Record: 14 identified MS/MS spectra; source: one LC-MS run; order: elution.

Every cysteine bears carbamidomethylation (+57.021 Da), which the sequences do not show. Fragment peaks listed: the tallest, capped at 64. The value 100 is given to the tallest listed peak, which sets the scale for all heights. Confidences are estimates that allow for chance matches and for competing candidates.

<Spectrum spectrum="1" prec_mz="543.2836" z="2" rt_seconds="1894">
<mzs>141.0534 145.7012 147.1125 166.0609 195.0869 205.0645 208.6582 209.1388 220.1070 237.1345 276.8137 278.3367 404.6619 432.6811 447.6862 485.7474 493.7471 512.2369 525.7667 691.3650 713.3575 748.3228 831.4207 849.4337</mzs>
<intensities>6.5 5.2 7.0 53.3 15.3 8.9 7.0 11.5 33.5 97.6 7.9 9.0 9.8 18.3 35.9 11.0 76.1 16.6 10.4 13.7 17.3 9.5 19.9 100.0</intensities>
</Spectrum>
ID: VHGTLSENTK
Estimated confidence: strong
Chemical formula: C45H76N14O17 | Precursor mass error: +1.3 ppm | Order taken from the database: G3-T4, L5-T9
Peak identities:
ion	m/z
y1	147.1125
int(HG)	195.0869
a2	209.1388
b2	237.1345
y9^2+	493.7471
y6	691.3650
y8-H2O	831.4207
y8	849.4337

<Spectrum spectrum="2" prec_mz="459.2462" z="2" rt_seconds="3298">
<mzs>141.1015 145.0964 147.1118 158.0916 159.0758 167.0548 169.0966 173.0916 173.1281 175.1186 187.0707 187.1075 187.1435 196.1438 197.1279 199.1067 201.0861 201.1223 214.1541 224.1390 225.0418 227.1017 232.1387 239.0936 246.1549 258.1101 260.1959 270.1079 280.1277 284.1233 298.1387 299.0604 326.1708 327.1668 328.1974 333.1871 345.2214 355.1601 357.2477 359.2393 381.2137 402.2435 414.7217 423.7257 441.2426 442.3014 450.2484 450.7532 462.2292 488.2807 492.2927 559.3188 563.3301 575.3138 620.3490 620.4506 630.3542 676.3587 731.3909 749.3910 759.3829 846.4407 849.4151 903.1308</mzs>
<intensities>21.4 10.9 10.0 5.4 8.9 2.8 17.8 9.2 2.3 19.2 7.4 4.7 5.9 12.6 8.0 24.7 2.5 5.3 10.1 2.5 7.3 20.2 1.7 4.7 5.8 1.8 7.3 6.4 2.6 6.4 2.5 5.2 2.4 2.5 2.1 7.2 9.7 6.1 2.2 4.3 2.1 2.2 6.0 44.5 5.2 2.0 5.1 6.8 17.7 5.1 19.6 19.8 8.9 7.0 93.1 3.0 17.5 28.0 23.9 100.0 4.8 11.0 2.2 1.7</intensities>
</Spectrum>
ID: APEGAFVAR
Estimated confidence: very strong
Chemical formula: C41H64N12O12 | Precursor mass error: +1.3 ppm | Order taken from the database: none
Peak identities:
ion	m/z
a2	141.1015
y1-NH3	158.0916
int(EG-CO)	159.0758
b2	169.0966
y1	175.1186
int(EG)	187.0707
int(PE-CO)	199.1067
int(PE)	227.1017
y2	246.1549
b3-H2O	280.1277
int(PEG)	284.1233
b3	298.1387
a4	327.1668
y3-NH3	328.1974
y3	345.2214
b4	355.1601
y8-H2O^2+	414.7217
y8^2+	423.7257
y4	492.2927
y5	563.3301
y6	620.3490
y7	749.3910
y8	846.4407
Probable co-eluting peptide: QITIETGR, charge 2, m/z 459.26; its peaks: y2 232.1387, y3 333.1871, y4 462.2292, y5 575.3138, y6 676.3587

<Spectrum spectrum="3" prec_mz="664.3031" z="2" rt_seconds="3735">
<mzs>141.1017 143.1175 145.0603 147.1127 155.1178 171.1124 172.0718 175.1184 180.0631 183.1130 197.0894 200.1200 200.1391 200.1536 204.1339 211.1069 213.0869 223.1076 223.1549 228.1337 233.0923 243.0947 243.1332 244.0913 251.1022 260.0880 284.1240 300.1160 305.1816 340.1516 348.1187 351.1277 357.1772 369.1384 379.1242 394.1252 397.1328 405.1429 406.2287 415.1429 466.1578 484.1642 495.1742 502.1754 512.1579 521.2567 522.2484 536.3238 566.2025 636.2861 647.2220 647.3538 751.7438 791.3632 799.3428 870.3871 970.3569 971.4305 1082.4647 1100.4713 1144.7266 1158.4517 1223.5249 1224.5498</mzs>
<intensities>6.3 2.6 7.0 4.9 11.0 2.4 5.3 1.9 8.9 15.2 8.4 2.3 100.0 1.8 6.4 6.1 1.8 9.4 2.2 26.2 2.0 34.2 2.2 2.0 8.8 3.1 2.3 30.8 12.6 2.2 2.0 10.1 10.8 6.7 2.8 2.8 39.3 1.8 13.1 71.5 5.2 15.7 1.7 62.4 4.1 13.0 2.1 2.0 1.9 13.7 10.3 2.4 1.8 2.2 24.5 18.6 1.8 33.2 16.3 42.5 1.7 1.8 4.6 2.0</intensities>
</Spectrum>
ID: NIETAYDDTTGK
Estimated confidence: very strong
Chemical formula: C55H86N14O24 | Precursor mass error: -1.7 ppm | Order taken from the database: N1-I2
Peak identities:
ion	m/z
y1	147.1127
a2	200.1391
y2	204.1339
b2-NH3	211.1069
b2	228.1337
int(IE)	243.1332
y3	305.1816
b3-NH3	340.1516
b3	357.1772
int(YDD)	394.1252
y4	406.2287
int(YDDT)	495.1742
y5	521.2567
y6	636.2861
y7	799.3428
y8	870.3871
y9	971.4305
y10-H2O	1082.4647
y10	1100.4713

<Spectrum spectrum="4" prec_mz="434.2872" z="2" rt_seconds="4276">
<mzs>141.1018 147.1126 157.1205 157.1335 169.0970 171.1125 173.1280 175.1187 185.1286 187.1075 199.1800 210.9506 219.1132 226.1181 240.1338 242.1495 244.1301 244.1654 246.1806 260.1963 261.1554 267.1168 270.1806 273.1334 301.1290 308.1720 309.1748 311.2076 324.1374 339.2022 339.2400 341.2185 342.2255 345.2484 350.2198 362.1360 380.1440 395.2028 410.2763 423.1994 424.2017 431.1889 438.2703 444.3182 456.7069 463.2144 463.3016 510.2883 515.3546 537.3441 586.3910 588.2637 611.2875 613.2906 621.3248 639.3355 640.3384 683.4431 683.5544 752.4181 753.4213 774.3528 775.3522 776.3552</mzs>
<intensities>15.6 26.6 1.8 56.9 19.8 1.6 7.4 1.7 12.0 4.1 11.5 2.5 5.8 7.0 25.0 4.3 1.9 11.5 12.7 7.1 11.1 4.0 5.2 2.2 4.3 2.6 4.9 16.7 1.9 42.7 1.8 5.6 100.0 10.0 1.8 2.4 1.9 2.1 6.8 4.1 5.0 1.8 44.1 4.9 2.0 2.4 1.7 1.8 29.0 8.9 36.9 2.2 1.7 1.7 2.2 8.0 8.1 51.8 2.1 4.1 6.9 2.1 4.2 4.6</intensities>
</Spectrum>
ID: ALPAAVVVK
Estimated confidence: very strong
Chemical formula: C41H74N10O10 | Precursor mass error: +1.0 ppm | Order taken from the database: A1-L2
Peak identities:
ion	m/z
int(PA-CO)	141.1018
y1	147.1126
a2	157.1335
int(PA)	169.0970
int(AV)	171.1125
b2	185.1286
int(PAA)	240.1338
int(AAV)	242.1495
y2	246.1806
int(AVV)	270.1806
int(PAAV)	339.2022
int(AAVV)	341.2185
y7^2+	342.2255
y3	345.2484
int(PAAVV)	438.2703
y4	444.3182
y5	515.3546
y6	586.3910
y7	683.4431

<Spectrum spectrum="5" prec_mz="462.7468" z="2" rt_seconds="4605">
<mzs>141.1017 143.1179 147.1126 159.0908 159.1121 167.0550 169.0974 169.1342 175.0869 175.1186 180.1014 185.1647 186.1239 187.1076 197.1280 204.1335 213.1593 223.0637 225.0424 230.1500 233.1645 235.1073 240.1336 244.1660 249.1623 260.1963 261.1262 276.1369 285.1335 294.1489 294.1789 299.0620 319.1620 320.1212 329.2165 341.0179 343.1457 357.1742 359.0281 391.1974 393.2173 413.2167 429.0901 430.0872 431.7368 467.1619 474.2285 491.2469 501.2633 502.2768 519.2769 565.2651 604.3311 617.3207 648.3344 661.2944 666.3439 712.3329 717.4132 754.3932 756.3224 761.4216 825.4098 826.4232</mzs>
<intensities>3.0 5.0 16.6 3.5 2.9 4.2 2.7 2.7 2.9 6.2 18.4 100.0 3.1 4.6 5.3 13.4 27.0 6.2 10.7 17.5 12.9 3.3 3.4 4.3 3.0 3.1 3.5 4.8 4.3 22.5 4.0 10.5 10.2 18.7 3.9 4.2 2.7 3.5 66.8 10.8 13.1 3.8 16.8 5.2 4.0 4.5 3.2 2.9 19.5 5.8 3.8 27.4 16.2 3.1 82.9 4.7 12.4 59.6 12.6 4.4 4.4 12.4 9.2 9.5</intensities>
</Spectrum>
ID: VLFGDVM[Oxidation]K
Estimated confidence: very strong
Chemical formula: C42H69N9O12S | Precursor mass error: +0.4 ppm | Order taken from the database: G4-D5
Peak identities:
ion	m/z
y1	147.1126
a2	185.1647
b2	213.1593
y2-CH4SO	230.1500
y2-H2O	276.1369
y2	294.1489
int(FGD)	320.1212
y3-CH4SO	329.2165
y3	393.2173
y7^2+	413.2167
y5-CH4SO	501.2633
y5	565.2651
y6-CH4SO	648.3344
y6	712.3329
y7-CH4SO	761.4216
y7	825.4098

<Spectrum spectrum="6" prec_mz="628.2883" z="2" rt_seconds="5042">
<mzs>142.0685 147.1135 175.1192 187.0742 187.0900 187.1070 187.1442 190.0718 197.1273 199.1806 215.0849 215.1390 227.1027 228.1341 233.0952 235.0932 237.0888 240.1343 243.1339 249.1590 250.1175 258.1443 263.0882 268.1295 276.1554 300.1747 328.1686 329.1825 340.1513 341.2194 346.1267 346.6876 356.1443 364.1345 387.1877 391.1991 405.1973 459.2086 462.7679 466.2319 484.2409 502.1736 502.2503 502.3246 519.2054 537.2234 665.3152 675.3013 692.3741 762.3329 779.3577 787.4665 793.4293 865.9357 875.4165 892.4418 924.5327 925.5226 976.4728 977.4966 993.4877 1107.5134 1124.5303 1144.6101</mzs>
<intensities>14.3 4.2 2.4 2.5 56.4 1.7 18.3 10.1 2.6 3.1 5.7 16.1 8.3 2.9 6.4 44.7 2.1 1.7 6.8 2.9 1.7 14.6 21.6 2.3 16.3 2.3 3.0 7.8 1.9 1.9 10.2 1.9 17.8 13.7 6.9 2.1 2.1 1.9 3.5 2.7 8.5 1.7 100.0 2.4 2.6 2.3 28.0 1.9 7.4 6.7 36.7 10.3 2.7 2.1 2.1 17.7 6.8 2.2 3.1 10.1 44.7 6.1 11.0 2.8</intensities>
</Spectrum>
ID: MMTLNYPEEK
Estimated confidence: very strong
Chemical formula: C54H86N12O18S2 | Precursor mass error: -0.3 ppm | Order taken from the database: none
Peak identities:
ion	m/z
y1	147.1135
int(TL-CO)	187.1442
int(TL-H2O)	197.1273
int(MT-H2O)	215.0849
int(TL)	215.1390
int(PE)	227.1027
int(LN)	228.1341
int(MT)	233.0952
a2	235.0932
y2-H2O	258.1443
b2	263.0882
y2	276.1554
int(TLN)	329.1825
b3-H2O	346.1267
int(PEE)	356.1443
b3	364.1345
y3-H2O	387.1877
int(LNY)	391.1991
y3	405.1973
b4-H2O	459.2086
y4-H2O	484.2409
y4	502.2503
int(YPEE)	519.2054
y5	665.3152
y6-NH3	762.3329
y6	779.3577
y7-NH3	875.4165
y7	892.4418
y8	993.4877
y9	1124.5303

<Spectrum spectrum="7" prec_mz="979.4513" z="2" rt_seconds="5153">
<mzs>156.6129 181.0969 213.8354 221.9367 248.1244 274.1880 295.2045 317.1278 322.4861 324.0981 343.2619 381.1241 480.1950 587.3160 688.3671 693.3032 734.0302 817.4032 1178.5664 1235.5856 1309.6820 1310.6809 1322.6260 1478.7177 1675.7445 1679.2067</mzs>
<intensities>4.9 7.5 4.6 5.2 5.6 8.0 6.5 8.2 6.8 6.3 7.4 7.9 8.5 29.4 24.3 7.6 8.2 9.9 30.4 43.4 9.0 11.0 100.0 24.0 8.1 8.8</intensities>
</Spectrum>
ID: GVYCGVSGPTYETPSEVR
Estimated confidence: strong
Chemical formula: C84H128N22O30S | Precursor mass error: -0.4 ppm | Order taken from the database: G1-C4, G5-V6, P9-Y11, P14-E16, V17-R18
Peak identities:
ion	m/z
y2	274.1880
int(CGV)	317.1278
int(YCG)	381.1241
b4	480.1950
y5	587.3160
y6	688.3671
y7	817.4032
y10	1178.5664
y11	1235.5856
y12	1322.6260
y14	1478.7177

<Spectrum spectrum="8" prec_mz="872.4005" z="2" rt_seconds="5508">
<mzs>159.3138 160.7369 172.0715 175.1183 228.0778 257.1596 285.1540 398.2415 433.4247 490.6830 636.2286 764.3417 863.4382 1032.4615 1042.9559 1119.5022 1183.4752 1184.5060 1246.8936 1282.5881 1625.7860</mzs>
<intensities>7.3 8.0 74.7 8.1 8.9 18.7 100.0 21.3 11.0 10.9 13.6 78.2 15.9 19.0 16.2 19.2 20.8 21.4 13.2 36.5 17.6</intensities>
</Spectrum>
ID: GNIIYSGQM[Oxidation]PFEEDK
Estimated confidence: strong
Chemical formula: C76H114N18O27S | Precursor mass error: +2.5 ppm | Order taken from the database: G1-N2, S6-M9, P10-K15
Peak identities:
ion	m/z
b2	172.0715
a3	257.1596
b3	285.1540
b4	398.2415
y6	764.3417
y9-CH4SO	1032.4615
y10	1183.4752

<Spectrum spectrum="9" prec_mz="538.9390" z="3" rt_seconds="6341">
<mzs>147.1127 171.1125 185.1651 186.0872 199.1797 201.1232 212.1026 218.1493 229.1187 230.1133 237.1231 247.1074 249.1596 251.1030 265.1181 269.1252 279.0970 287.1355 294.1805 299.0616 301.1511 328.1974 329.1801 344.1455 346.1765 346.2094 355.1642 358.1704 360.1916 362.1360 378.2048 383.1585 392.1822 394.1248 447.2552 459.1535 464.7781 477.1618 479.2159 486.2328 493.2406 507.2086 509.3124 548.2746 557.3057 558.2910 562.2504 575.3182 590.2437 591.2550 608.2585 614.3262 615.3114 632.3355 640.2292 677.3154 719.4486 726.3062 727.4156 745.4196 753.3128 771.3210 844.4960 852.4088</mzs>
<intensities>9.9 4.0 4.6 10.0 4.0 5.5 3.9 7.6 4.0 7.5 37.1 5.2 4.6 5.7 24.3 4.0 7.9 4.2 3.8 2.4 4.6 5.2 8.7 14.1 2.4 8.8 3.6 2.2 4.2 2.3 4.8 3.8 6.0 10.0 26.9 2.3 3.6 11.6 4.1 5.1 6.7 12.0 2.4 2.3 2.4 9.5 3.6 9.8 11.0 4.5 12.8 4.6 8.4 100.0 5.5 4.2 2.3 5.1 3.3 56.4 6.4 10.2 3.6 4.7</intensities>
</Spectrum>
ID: TYLDDYVIGQTQAK
Estimated confidence: very strong
Chemical formula: C72H111N17O25 | Precursor mass error: +0.9 ppm | Order taken from the database: T1-Y2
Peak identities:
ion	m/z
y1	147.1127
int(IG)	171.1125
int(GQ)	186.0872
y2-NH3	201.1232
int(QT-H2O)	212.1026
y2	218.1493
int(LD)	229.1187
int(QT)	230.1133
a2	237.1231
b2-H2O	247.1074
int(DY-CO)	251.1030
b2	265.1181
int(GQT-H2O)	269.1252
int(DY)	279.0970
int(GQT)	287.1355
int(TQA)	301.1511
y3-H2O	328.1974
y3-NH3	329.1801
int(LDD)	344.1455
y3	346.2094
int(QTQ)	358.1704
b3-H2O	360.1916
b3	378.2048
int(YLD)	392.1822
int(DDY)	394.1248
y4	447.2552
int(YLDD)	507.2086
y5-H2O	557.3057
y5-NH3	558.2910
y5	575.3182
b5-H2O	590.2437
b5	608.2585
y6-H2O	614.3262
y6-NH3	615.3114
y6	632.3355
y7-H2O	727.4156
y7	745.4196
b6-H2O	753.3128
b6	771.3210
y8	844.4960

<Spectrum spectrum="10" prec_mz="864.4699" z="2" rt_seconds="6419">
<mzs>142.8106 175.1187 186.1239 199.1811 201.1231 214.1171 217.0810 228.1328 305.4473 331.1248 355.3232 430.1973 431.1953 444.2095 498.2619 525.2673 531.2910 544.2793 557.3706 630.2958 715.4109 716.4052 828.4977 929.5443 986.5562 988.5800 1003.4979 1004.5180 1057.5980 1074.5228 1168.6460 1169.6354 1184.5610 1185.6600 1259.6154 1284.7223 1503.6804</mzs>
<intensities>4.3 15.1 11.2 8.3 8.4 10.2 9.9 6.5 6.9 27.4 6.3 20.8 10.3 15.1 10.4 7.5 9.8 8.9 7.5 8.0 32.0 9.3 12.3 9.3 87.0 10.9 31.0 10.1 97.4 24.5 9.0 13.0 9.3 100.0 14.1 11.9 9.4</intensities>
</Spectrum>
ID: ISENVQAGTLALNLER
Estimated confidence: very strong
Chemical formula: C73H126N22O26 | Precursor mass error: +2.2 ppm | Order taken from the database: I1-S2, E3-N4, A11-L12, N13-E15
Peak identities:
ion	m/z
y1	175.1187
int(NV-CO)	186.1239
b2	201.1231
int(NV)	214.1171
int(SE)	217.0810
int(VQ)	228.1328
int(SEN)	331.1248
int(SENV)	430.1973
b4	444.2095
b5-H2O	525.2673
y4	531.2910
y6	715.4109
y7	828.4977
y8	929.5443
y9	986.5562
y10	1057.5980
y11-NH3	1168.6460
y11	1185.6600
y12	1284.7223

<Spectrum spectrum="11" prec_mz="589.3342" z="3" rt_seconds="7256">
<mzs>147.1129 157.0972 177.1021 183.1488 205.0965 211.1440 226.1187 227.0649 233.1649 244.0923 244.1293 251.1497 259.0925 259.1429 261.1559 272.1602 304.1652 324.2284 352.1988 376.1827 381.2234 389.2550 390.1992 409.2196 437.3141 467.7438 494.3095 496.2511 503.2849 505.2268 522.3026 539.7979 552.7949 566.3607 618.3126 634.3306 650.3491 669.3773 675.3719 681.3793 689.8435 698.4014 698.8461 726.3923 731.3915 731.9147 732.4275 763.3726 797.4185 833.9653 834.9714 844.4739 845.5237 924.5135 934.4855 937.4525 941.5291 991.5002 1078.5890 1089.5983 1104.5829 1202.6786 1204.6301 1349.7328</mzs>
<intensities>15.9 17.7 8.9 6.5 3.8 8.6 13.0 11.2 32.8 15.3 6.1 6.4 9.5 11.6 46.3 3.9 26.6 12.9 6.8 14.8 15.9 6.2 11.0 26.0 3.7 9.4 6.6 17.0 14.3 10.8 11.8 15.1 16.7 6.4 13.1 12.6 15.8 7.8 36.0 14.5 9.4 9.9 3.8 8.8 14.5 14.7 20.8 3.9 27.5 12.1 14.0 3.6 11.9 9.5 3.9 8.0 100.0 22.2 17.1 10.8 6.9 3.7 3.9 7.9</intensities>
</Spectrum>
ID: VGFIGTLHPLLLEDNK
Estimated confidence: very strong
Chemical formula: C82H132N20O23 | Precursor mass error: +1.9 ppm | Order taken from the database: G5-L7
Peak identities:
ion	m/z
y1	147.1129
b2	157.0972
int(GF-CO)	177.1021
int(PL-CO)	183.1488
int(GF)	205.0965
int(PL)	211.1440
y2-NH3	244.1293
int(LH)	251.1497
y2	261.1559
int(IGT)	272.1602
b3	304.1652
int(PLL)	324.2284
int(TLH)	352.1988
y3	376.1827
int(GTLH)	409.2196
int(PLLL)	437.3141
y4	505.2268
y9^2+	539.7979
y5	618.3126
y12^2+	675.3719
int(PLLLED)	681.3793
y6	731.3915
y13^2+	731.9147
y15^2+	833.9653
y7	844.4739
y8-NH3	924.5135
y8	941.5291
y9	1078.5890
y12	1349.7328

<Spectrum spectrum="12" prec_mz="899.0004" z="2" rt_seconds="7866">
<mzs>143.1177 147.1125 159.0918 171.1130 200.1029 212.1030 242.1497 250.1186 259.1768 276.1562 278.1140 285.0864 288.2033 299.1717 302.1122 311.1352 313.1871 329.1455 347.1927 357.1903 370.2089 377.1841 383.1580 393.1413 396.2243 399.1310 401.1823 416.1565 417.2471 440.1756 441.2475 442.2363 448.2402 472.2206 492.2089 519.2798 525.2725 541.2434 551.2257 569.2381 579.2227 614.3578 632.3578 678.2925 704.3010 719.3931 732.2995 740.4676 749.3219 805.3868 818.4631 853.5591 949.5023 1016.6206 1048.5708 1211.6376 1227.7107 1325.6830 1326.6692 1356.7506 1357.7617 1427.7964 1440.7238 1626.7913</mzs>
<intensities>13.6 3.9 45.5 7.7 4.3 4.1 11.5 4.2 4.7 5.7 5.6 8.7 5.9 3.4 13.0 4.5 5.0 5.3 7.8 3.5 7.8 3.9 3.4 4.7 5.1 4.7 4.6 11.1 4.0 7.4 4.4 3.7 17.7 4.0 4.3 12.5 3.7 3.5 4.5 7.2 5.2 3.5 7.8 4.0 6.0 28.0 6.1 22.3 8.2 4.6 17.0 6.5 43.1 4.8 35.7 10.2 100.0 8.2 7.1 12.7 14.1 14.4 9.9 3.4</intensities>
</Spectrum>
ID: AGLQAEPNYLPLLELR
Estimated confidence: very strong
Chemical formula: C82H133N21O24 | Precursor mass error: +1.7 ppm | Order taken from the database: A1-L3, P7-N8, P11-L13, L15-R16
Peak identities:
ion	m/z
b3	242.1497
y2	288.2033
int(GLQ)	299.1717
int(QAE-H2O)	311.1352
int(LQA)	313.1871
int(QAE)	329.1455
b4	370.2089
y3	417.2471
b5	441.2475
y10^2+	614.3578
y6	740.4676
y7	853.5591
y8	1016.6206
y10	1227.7107
y11	1356.7506
y11 isotope	1357.7617
y12	1427.7964

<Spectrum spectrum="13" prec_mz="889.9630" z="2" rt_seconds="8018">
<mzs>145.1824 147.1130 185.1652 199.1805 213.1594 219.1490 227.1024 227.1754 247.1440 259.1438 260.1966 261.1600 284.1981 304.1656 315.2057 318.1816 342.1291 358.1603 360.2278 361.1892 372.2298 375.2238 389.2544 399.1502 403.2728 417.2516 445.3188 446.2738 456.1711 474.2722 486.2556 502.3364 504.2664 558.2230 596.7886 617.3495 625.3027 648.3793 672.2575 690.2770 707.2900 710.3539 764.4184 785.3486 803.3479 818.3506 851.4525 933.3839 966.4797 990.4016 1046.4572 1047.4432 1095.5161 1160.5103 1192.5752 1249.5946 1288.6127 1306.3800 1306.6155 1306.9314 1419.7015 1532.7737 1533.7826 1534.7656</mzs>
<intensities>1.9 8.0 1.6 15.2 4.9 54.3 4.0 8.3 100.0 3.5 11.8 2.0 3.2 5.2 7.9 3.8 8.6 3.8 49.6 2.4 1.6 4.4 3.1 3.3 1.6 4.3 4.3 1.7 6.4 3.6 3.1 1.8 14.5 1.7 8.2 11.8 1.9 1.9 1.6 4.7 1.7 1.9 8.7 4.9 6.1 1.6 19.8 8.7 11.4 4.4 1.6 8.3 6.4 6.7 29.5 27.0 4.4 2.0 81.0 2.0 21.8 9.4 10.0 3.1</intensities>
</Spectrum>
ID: FVLLGGPEDSFIEDIK
Estimated confidence: very strong
Chemical formula: C83H127N17O26 | Precursor mass error: -1.3 ppm | Order taken from the database: F1-V2
Peak identities:
ion	m/z
y1	147.1130
int(VL-CO)	185.1652
int(LL-CO)	199.1805
int(VL)	213.1594
a2	219.1490
int(PE)	227.1024
int(LL)	227.1754
b2	247.1440
y2	260.1966
int(FI)	261.1600
int(LLG)	284.1981
int(PED)	342.1291
int(IED)	358.1603
b3	360.2278
y3	375.2238
int(GPED)	399.1502
y4-H2O	486.2556
y4	504.2664
y10^2+	596.7886
y5	617.3495
y11^2+	625.3027
y13^2+	710.3539
y6	764.4184
y7	851.4525
y8	966.4797
y9	1095.5161
y10	1192.5752
y11	1249.5946
y12-H2O	1288.6127
y12	1306.6155
y13	1419.7015
y14	1532.7737
y14 isotope	1533.7826

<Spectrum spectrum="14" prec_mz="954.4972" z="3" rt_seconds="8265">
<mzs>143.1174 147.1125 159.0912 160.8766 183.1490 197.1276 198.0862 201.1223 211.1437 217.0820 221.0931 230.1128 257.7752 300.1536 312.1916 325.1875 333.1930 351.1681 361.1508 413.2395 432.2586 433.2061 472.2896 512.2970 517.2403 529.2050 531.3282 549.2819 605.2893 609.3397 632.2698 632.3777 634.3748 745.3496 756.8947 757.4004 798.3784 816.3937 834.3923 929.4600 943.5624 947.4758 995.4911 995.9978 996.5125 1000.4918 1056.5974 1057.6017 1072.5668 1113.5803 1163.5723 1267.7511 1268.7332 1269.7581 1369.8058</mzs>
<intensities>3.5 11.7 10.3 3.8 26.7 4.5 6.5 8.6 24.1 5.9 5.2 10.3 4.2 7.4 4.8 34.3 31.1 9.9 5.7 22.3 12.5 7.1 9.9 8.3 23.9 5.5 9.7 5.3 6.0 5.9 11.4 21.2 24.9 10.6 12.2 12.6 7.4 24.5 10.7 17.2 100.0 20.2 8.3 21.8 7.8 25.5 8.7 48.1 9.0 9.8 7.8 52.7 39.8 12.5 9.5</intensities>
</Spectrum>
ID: GTGYGVDIALMTQADTPLNPTLTVVWK
Estimated confidence: strong
Chemical formula: C129H205N31O40S | Precursor mass error: +0.6 ppm | Order taken from the database: G1-A9, M11-T16, P17-L18, P20-L22
Peak identities:
ion	m/z
y1	147.1125
immonium W	159.0912
int(PL-CO)	183.1490
b3-H2O	198.0862
int(TV)	201.1223
int(PL)	211.1437
int(DT)	217.0820
int(GY)	221.0931
int(TQ)	230.1128
int(DIA)	300.1536
int(TPL)	312.1916
int(PLN)	325.1875
y2	333.1930
b4-H2O	361.1508
int(DIAL)	413.2395
y3	432.2586
y8^2+	472.2896
b6-H2O	517.2403
y4	531.3282
b7-H2O	632.2698
y5	632.3777
y11^2+	634.3748
b8-H2O	745.3496
b9-H2O	816.3937
b9	834.3923
b10-H2O	929.4600
y8	943.5624
b10	947.4758
y9	1057.6017
y11	1267.7511

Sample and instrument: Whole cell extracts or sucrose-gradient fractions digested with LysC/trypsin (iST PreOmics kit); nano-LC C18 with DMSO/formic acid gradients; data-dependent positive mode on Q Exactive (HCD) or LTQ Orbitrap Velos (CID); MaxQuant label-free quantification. Sample details: organism: Bdellovibrio bacteriovorus; material: cells; extract: whole cell extract; method: Q Exactive, HCD, 120 min gradient. Peptides were generated by digestion with trypsin. Ion dissociation was performed by HCD.